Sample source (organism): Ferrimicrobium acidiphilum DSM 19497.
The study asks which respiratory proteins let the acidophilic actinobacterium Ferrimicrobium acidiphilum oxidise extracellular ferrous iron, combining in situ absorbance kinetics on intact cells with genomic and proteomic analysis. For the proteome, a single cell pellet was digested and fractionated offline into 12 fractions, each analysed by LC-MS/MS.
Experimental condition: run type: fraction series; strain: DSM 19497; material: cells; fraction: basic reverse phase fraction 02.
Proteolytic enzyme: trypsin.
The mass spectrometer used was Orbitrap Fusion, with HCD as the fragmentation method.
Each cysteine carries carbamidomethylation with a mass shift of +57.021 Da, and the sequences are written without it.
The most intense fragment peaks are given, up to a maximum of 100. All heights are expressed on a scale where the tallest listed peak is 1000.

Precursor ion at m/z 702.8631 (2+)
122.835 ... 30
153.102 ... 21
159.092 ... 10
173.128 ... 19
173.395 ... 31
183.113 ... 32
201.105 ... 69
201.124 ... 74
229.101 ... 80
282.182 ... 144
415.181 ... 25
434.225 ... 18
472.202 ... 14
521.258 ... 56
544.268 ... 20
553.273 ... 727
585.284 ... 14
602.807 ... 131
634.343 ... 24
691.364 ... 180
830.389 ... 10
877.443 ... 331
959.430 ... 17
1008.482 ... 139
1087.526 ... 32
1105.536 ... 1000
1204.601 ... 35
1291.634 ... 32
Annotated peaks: 434.225 y4, 521.258 y5 +S, 634.343 y6 +L, 691.364 y7 +G, 877.443 y8 +W, 1008.482 y9 +M, 1105.536 y10 +P, 553.273 y10 2+, 1204.601 y11 +V, 602.807 y11 2+, 1291.634 y12 +S, 201.124 b2 +LS, 1087.526 y10-H2O, 544.268 y10-H2O 2+, 183.113 b2-H2O, 282.182 b3-H2O, 173.128 a2, 201.105 int(PM-CO), 229.101 int(PM), 415.181 int(PMW), 472.202 int(PMWG), 585.284 int(PMWGL), 159.092 immonium W
Best match: LSVPMWGLSGTEK - very high
Modifications: none
Chemical formula: C63H101N15O19S
Theoretical neutral mass: 1403.7119 Da
Precursor mass error: -0.2 ppm
Bonds covered: 9 of 12
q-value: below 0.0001